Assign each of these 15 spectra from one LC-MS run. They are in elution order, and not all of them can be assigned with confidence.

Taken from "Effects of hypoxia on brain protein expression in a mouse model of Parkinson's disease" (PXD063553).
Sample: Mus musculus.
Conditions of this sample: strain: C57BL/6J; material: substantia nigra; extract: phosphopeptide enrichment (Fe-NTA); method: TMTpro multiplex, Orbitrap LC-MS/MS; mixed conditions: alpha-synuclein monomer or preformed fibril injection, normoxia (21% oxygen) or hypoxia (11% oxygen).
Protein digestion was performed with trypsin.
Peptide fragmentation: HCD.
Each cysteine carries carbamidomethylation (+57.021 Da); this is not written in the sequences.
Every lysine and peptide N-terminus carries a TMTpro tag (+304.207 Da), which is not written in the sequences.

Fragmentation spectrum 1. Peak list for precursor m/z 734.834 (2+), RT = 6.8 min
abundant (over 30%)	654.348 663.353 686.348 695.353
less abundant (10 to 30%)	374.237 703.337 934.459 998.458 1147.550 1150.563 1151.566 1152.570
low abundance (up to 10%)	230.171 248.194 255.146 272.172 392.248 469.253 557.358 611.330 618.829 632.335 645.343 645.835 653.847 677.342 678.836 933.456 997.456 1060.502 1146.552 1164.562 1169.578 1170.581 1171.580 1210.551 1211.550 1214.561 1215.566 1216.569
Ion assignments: y8-CH4SO = 933.456, y2 = 272.172, y4-CH4SO = 469.253, y2-NH3 = 255.146, y8 = 997.456
Proposed sequence: S(ph)PTHEM(ox)NPR - 0.70; or SPT(ph)HEM(ox)NPR - 0.20
The fragments leave the site open.
Taxon: Mus musculus

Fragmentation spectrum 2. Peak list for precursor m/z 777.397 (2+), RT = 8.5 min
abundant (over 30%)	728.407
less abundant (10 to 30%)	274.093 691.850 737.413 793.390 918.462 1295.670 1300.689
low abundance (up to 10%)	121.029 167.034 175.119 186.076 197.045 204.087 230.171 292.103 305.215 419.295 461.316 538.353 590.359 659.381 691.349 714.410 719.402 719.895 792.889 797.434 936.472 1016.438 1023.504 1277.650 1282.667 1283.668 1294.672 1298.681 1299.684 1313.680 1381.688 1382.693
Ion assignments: prec-H3PO4^2+ = 728.407, b6-H3PO4 = 918.462, y2 = 538.353, b3-H3PO4 = 659.381, b1 = 461.316, y5 = 797.434, b6 = 1016.438, intact tag = 305.215, b2 = 590.359
Proposed sequence: RES(ph)SGDSK - 0.98
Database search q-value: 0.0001 | Taxon: Mus musculus | Stretches of unproven order: S4-D6, S7-K8

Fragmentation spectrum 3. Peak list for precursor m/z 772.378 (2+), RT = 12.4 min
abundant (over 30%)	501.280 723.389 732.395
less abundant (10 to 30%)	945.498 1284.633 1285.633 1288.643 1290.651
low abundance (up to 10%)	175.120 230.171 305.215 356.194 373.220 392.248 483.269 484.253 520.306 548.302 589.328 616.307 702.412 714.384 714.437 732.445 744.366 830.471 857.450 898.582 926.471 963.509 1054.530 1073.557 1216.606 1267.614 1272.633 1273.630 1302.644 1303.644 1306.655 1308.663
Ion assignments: prec-H3PO4^2+ = 723.389, y4 = 501.280, b6-H3PO4 = 945.498, y3 = 373.220, y4-H2O = 483.269, y4-NH3 = 484.253, y7 = 857.450, y3-NH3 = 356.194, b3-H3PO4 = 589.328, y1 = 175.120, b1 = 392.248, b7-H3PO4 = 1073.557, b4-H3PO4 = 702.412, y8-H3PO4 = 926.471, b2 = 520.306, b5-H3PO4 = 830.471, y6 = 744.366, y5 = 616.307, y9-H3PO4 = 1054.530, intact tag = 305.215
Proposed sequence: SQS(ph)LQDQPTR - 0.99
Taxon: Mus musculus | Stretches of unproven order: P8-T9

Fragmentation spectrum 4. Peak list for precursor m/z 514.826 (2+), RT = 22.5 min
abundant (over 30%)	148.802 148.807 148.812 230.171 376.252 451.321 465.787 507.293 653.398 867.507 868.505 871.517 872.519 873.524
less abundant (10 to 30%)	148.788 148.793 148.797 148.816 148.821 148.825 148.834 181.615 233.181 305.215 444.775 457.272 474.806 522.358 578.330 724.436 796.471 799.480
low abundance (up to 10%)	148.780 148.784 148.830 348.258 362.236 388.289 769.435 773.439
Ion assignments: b1 = 376.252, y6 = 653.398, intact tag = 305.215, a1 = 348.258
Proposed sequence: ALHSALL - 0.30; or ALHSALI - 0.30
These differ only by I and L, which have the same mass.

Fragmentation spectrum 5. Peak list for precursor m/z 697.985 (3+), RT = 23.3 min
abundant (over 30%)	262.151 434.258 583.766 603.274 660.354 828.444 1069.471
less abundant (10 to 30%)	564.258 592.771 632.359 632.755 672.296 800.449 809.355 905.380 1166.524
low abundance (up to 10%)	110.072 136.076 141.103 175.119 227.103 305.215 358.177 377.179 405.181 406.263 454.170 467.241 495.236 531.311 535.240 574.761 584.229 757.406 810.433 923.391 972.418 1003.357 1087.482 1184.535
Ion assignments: b3 = 660.354, b1 = 434.258, y2 = 262.151, b5 = 828.444, y10-H3PO4^2+ = 583.766, y9-H3PO4 = 1069.471, y5 = 603.274, y10-H3PO4 = 1166.524, a5 = 800.449, y7-H3PO4 = 809.355, y6-H3PO4 = 672.296, y10^2+ = 632.755, a3 = 632.359, y8-H3PO4 = 972.418, y9-H3PO4^2+ = 535.240, b4 = 757.406, int. PE = 227.103, imm. H = 110.072, y7-H3PO4^2+ = 405.181, b2 = 531.311, a1 = 406.263, int. PPY = 358.177, int. PPYH = 495.236, b5-H2O = 810.433, y3 = 377.179, y9^2+ = 584.229, y1 = 175.119, intact tag = 305.215, y7^2+ = 454.170, imm. Y = 136.076
Proposed sequence: EPEPAPPYHS(ph)PEDSR - 0.99
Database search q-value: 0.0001 | Taxon: Mus musculus | Stretches of unproven order: P7-Y8, H9-S10, P11-E12

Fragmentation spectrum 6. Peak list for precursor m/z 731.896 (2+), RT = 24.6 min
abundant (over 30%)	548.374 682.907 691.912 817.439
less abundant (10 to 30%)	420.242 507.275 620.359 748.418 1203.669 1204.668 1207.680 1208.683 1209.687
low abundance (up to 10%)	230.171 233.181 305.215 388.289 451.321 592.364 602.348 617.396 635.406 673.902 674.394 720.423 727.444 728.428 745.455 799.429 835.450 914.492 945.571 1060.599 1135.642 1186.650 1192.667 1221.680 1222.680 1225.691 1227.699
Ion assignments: prec-H3PO4^2+ = 682.907, y2 = 548.374, b5-H3PO4 = 817.439, b1 = 420.242, b3 = 620.359, b4 = 748.418, b2 = 507.275, y3-H3PO4 = 617.396, a3 = 592.364, intact tag = 305.215, y6-H3PO4 = 945.571, y1 = 451.321, y4-H3PO4 = 745.455, b6-H3PO4 = 914.492, b3-H2O = 602.348, a4 = 720.423
Proposed sequence: DSIQS(ph)PK - 0.99
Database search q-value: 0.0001 | Taxon: Mus musculus | Stretches of unproven order: none

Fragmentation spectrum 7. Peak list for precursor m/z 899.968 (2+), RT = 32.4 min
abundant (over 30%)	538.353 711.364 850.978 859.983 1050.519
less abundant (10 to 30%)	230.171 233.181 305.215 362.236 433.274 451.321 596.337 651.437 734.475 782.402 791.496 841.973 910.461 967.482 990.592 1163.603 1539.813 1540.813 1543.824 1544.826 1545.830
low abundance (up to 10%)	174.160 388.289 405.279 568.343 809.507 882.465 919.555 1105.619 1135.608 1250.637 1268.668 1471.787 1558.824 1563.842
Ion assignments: prec-H3PO4^2+ = 850.978, b4 = 711.364, y2 = 538.353, b8-H3PO4 = 1050.519, y1 = 451.321, b6 = 910.461, y5-H3PO4 = 791.496, y3 = 651.437, y7-H3PO4 = 990.592, b5 = 782.402, b2 = 433.274, intact tag = 305.215, b1 = 362.236, b3 = 596.337, y4-H3PO4 = 734.475, b7 = 967.482, b9-H3PO4 = 1163.603, a2 = 405.279, b10-H3PO4 = 1250.637, a6 = 882.465, a3 = 568.343, y8-H3PO4 = 1105.619, y6-H3PO4 = 919.555
Proposed sequence: GAYDAQGT(ph)LSK - 0.99
Stretches of unproven order: none

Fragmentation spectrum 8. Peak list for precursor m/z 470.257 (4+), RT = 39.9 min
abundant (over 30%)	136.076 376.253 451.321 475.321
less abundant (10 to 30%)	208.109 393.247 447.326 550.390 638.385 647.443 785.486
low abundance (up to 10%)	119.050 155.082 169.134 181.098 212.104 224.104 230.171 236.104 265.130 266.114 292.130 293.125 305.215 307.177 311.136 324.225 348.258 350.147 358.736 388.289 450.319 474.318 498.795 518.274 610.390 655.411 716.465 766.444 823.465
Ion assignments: b2 = 475.321, y1 = 451.321, imm. Y = 136.076, b1 = 376.253, b3 = 638.385, y2 = 550.390, a2 = 447.326, y3 = 647.443, a1 = 348.258, int. GP = 155.082, intact tag = 305.215, a3 = 610.390, int. YQ = 292.130, b4 = 766.444, b5 = 823.465, int. GPG = 212.104, y4-H3PO4^2+ = 358.736, y4-H3PO4 = 716.465, y3^2+ = 324.225
Proposed sequence: AVYQGPGSS(ph)PVK - 0.95
Taxon: Mus musculus | Stretches of unproven order: P6-S9

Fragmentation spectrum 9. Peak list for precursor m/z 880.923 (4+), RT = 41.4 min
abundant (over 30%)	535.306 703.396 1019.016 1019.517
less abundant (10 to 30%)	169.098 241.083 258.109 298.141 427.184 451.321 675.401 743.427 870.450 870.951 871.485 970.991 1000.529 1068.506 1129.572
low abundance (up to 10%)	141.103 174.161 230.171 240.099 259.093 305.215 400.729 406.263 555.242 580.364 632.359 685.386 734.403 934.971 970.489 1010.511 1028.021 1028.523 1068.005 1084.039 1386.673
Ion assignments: b4 = 703.396, y16-H3PO4^2+ isotope = 1019.517, y16-H3PO4^2+ = 1019.016, b2 = 535.306, int. EPA = 298.141, y1 = 451.321, a4 = 675.401, int. PA = 169.098, y13-H3PO4^2+ isotope = 870.951, b7 = 1000.529, int. PAEE = 427.184, y16^2+ isotope = 1068.506, b6 = 871.485, int. EE-H2O = 241.083, y13-H3PO4^2+ = 870.450, y3 = 743.427, y15-H3PO4^2+ isotope = 970.991, b8 = 1129.572, int. EQ = 258.109, int. PAEEQ = 555.242, int. PA-CO = 141.103, y16^2+ = 1068.005, y2 = 580.364, int. EQ-H2O = 240.099, y14-H3PO4^2+ = 934.971, b1 = 406.263, intact tag = 305.215, b3 = 632.359, y15-H3PO4^2+ = 970.489, b10 = 1386.673, b4-H2O = 685.386, int. EE = 259.093
Proposed sequence: TEPAPAEEQEPAEGTDQARLS(ph)ADYEK - 0.65; or TEPAPAEEQEPAEGT(ph)DQARLSADYEK - 0.30
The fragments leave the site open.
Taxon: Mus musculus

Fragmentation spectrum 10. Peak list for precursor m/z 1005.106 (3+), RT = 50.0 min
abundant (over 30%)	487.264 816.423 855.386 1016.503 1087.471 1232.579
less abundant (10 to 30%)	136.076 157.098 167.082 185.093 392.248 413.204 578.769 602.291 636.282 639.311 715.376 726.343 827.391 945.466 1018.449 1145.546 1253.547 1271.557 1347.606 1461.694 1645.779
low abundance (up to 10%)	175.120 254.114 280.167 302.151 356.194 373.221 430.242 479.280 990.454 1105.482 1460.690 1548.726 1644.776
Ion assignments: y5 = 487.264, b5 = 855.386, y10 = 1016.503, b7-H2O = 1087.471, y12 = 1232.579, y8 = 816.423, y13 = 1347.606, y6 = 602.291, y9 = 945.466, b4 = 726.343, int. PSLD = 413.204, int. SP = 185.093, int. SP-H2O = 167.082, b6 = 1018.449, a5 = 827.391, b3 = 639.311, y11 = 1145.546, y16 isotope = 1645.779, y7 = 715.376, imm. Y = 136.076, int. SP-CO = 157.098, y14 isotope = 1461.694, b9-H3PO4 = 1271.557, b1 = 392.248, b7 = 1105.482, y16 = 1644.776, y1 = 175.120, y14 = 1460.690, y3 = 373.221, b2 = 479.280, y4 = 430.242, a6 = 990.454, y3-NH3 = 356.194
Proposed sequence: SSCSEYSPS(ph)PSLDSEAETLDGGPTR - 0.90; or SSCSEYS(ph)PSPSLDSEAETLDGGPTR - 0.10
The fragments leave the site open.
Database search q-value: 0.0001 | Taxon: Mus musculus | Stretches of unproven order: P8-S9, P10-S11, P23-T24

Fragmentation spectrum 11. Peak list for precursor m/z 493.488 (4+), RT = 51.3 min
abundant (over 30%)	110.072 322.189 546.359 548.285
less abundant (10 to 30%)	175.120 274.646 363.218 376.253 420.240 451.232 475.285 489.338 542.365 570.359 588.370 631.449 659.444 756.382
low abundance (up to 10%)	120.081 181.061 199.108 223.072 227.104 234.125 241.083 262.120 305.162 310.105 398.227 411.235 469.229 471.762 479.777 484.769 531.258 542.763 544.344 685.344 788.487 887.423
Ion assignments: imm. H = 110.072, y4 = 548.285, y2 = 322.189, b5-H3PO4^2+ = 420.240, y4^2+ = 274.646, y3 = 451.232, b3-H3PO4 = 588.370, b2-H3PO4 = 475.285, y6 = 756.382, b4-H3PO4^2+ = 363.218, y1 = 175.120, y5 = 685.344, int. NF-CO = 234.125, b5^2+ = 469.229, y4-NH3 = 531.258, int. PE = 227.104, b6^2+ = 542.763, y7 = 887.423, imm. F = 120.081, int. PE-CO = 199.108, int. NF = 262.120, y2-NH3 = 305.162
Proposed sequence: T(ph)SIHNFMAHPEFR - 0.50; or TS(ph)IHNFMAHPEFR - 0.45
The fragments leave the site open.
Taxon: Mus musculus

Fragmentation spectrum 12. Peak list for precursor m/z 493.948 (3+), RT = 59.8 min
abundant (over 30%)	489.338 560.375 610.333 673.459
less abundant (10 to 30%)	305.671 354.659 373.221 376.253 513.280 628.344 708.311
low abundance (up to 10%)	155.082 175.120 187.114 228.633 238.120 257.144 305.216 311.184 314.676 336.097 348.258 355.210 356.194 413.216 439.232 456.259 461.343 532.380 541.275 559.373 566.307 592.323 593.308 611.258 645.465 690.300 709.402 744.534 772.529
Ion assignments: b3 = 560.375, y6-H3PO4 = 610.333, b4 = 673.459, b2 = 489.338, y3 = 373.221, y5-H3PO4 = 513.280, y6 = 708.311, b1 = 376.253, y6-H3PO4^2+ = 305.671, y6^2+ = 354.659, y4-H3PO4 = 456.259, a4 = 645.465, y4-H3PO4^2+ = 228.633, a3 = 532.380, y1 = 175.120, b5 = 772.529, int. PGT(ph) = 336.097, y3-NH3 = 356.194, a1 = 348.258, y5-H3PO4^2+ = 257.144, y7-H3PO4 = 709.402, y5 = 611.258, a2 = 461.343, y6-H2O = 690.300, int. PG = 155.082, y3-H2O = 355.210, intact tag = 305.216, y3^2+ = 187.114, a5 = 744.534
Proposed sequence: ALALVPGT(ph)PTR - 0.99
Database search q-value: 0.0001 | Taxon: Mus musculus | Stretches of unproven order: G7-T8, P9-T10

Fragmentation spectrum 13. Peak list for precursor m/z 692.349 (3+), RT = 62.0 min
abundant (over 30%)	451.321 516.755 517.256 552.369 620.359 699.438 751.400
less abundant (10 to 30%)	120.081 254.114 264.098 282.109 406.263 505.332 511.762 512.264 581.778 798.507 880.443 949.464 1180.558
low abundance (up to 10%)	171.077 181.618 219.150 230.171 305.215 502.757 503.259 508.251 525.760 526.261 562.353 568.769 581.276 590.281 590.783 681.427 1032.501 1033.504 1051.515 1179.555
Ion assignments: b3 = 620.359, y2 = 552.369, y3 = 699.438, b4 = 751.400, y1 = 451.321, b5 = 880.443, imm. F = 120.081, b2 = 505.332, b6-H3PO4 = 949.464, y4 = 798.507, b1 = 406.263, intact tag = 305.215, y3-H2O = 681.427, b8-H3PO4 = 1179.555
Proposed sequence: TVDMES(ph)TEVFTK - 0.90; or TVDMEST(ph)EVFTK - 0.10
The fragments leave the site open.
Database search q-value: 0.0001 | Taxon: Bos taurus | Stretches of unproven order: S6-E8

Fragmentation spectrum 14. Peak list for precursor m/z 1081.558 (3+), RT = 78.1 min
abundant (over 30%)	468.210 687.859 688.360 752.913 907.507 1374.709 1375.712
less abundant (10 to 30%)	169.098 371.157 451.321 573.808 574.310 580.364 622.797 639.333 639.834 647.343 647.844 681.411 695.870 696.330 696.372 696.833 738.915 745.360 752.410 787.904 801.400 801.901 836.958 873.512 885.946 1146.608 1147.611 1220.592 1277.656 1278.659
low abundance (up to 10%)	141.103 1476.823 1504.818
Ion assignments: y10^2+ isotope = 688.360, y5 = 907.507, int. PPGTD = 468.210, y10^2+ = 687.859, y10 isotope = 1375.712, y10 = 1374.709, int. PA = 169.098, int. PGTD = 371.157, b11^2+ isotope = 801.901, b8-H3PO4^2+ isotope = 574.310, b8-H3PO4^2+ = 573.808, b9^2+ isotope = 696.833, b10-H3PO4^2+ isotope = 696.372, b8^2+ = 622.797, y1 = 451.321, y3 = 681.411, y9 isotope = 1278.659, b5-H3PO4 = 873.512, b8-H3PO4 isotope = 1147.611, b11^2+ = 801.400, y9^2+ isotope = 639.834, b9^2+ = 696.330, b8-H3PO4 = 1146.608, b10-H3PO4^2+ = 695.870, b11-H3PO4^2+ = 752.410, y9 = 1277.656, b9-H3PO4^2+ isotope = 647.844, b9-H3PO4^2+ = 647.343, y9^2+ = 639.333, y2 = 580.364, int. PA-CO = 141.103
Proposed sequence: LTRES(ph)GTDFPIPAVPPGTDPETEK - 0.55; or LTRESGT(ph)DFPIPAVPPGTDPETEK - 0.20; or LT(ph)RESGTDFPIPAVPPGTDPETEK - 0.15
The fragments leave the site open.
Taxon: Mus musculus

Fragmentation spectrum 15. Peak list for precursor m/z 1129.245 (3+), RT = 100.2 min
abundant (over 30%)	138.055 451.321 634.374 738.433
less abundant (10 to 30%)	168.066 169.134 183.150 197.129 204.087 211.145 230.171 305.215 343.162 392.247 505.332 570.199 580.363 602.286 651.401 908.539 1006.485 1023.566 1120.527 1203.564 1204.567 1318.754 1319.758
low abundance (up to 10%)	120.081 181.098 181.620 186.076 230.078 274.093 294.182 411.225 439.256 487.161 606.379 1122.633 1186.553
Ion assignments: b3 = 634.374, y1 = 451.321, y4 = 738.433, b8-H3PO4 isotope = 1204.567, int. PI-CO = 183.150, b8-H3PO4 = 1203.564, y2 = 580.363, b2 = 505.332, intact tag = 305.215, int. PV = 197.129, y6 = 908.539, int. PV-CO = 169.134, y3 = 651.401, b7 = 1120.527, b1 = 392.247, y10 isotope = 1319.758, y10 = 1318.754, b6 = 1006.485, y7 = 1023.566, int. IDN = 343.162, int. PI = 211.145, int. DN = 230.078, y8 = 1122.633, a3 = 606.379, int. PVVD = 411.225, int. PIID = 439.256, int. PCDN = 487.161
Proposed sequence: SLEPCDNT(ph)PIIDNITPVVDGISAEK - 0.95
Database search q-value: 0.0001 | Stretches of unproven order: P4-D6, T8-T15, P16-V17, G20-I21